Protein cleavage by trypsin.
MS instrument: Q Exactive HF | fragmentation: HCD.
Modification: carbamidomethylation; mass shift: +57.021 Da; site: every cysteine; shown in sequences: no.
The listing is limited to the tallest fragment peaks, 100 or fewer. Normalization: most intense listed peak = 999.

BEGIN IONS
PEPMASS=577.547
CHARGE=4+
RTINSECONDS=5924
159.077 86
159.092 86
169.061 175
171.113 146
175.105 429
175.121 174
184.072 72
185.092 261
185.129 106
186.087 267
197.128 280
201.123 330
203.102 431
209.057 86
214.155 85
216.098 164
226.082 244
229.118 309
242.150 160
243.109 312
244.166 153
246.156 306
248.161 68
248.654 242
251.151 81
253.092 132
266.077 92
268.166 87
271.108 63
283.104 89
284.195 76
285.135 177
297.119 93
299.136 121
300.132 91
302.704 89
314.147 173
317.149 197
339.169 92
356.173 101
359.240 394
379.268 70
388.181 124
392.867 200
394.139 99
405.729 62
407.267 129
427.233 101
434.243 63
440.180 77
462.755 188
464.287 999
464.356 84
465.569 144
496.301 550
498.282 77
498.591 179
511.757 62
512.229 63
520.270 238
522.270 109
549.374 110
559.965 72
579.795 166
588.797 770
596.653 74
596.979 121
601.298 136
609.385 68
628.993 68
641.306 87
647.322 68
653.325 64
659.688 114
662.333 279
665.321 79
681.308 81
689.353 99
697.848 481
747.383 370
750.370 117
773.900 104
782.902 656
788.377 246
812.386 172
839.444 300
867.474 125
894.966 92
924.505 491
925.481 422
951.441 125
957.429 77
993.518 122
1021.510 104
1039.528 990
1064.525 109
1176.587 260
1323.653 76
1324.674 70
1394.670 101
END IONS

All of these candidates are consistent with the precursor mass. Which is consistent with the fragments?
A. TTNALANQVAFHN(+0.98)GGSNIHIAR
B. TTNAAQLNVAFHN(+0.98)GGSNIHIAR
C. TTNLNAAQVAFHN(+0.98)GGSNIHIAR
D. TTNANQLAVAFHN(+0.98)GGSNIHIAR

D

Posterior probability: 0.99
Ions assigned: {"175.121": "y1", "246.156": "y2", "359.240": "y3", "496.301": "y4", "248.654": "y4^2", "609.385": "y5", "405.729": "y7^2", "867.474": "y8", "434.243": "y8^2", "924.505": "y9", "462.755": "y9^2", "1039.528": "y10", "520.270": "y10^2", "1176.587": "y11", "588.797": "y11^2", "392.867": "y11^3", "1323.653": "y12", "662.333": "y12^2", "697.848": "y13^2", "465.569": "y13^3", "747.383": "y14^2", "498.591": "y14^3", "782.902": "y15^2", "522.270": "y15^3", "839.444": "y16^2", "559.965": "y16^3", "203.102": "b2", "317.149": "b3", "388.181": "b4", "1021.510": "y10-H2O", "511.757": "y10-NH3^2", "579.795": "y11-H2O^2", "653.325": "y12-H2O^2", "773.900": "y15-H2O^2", "894.966": "y17-NH3^2", "185.092": "b2-H2O", "299.136": "b3-H2O", "175.105": "a2", "171.113": "internal-AV", "185.129": "internal-LA", "186.087": "internal-NA", "214.155": "internal-QL-CO", "216.098": "internal-TN", "242.150": "internal-QL", "243.109": "internal-NQ", "251.151": "internal-IH", "253.092": "internal-HN(+0.98)", "284.195": "internal-LAV", "285.135": "internal-FH", "300.132": "internal-NAN", "314.147": "internal-ANQ", "356.173": "internal-AFH", "427.233": "internal-ANQL"}